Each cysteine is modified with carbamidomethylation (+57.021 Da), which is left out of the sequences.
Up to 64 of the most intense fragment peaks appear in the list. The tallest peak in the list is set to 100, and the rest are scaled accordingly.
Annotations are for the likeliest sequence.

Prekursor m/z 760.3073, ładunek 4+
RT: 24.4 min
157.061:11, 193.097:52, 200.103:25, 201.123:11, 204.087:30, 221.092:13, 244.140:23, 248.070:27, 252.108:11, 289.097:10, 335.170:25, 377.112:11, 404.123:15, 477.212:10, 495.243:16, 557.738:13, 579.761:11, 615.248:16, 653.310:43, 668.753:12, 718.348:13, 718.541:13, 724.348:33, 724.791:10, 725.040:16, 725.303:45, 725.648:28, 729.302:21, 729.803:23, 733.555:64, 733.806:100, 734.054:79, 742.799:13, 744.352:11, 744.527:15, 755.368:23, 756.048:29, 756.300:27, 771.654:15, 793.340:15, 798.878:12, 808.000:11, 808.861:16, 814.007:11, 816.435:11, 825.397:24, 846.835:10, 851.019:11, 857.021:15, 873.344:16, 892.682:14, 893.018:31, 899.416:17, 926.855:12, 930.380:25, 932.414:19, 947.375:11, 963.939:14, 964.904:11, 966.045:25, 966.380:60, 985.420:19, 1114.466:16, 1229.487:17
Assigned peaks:
m/z 932.41: y8
m/z 668.75: y11(2+)
m/z 725.30: y12(2+)
m/z 846.84: y14(2+)
m/z 926.86: y15(2+)
m/z 892.68: y22(3+)
m/z 966.05: y24(3+)
m/z 724.79: y24(4+)
m/z 200.10: b3
m/z 729.30: b13-NH3(2+)
m/z 964.90: b17-H2O(2+)
m/z 756.05: precursor-NH3(4+)
m/z 725.04: y24(4+) iso1
m/z 729.80: b13-NH3(2+) iso1
m/z 756.30: precursor-NH3(4+) iso1
m/z 893.02: y22(3+) iso1
m/z 966.38: y24(3+) iso1
Best candidate: AAGYEQSEHNVCQDIDECTSGTHNCR (confidence 0.80)
Neutral mass: 3037.200 Da

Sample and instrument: Digestion protease: trypsin. Method used for fragmentation: HCD.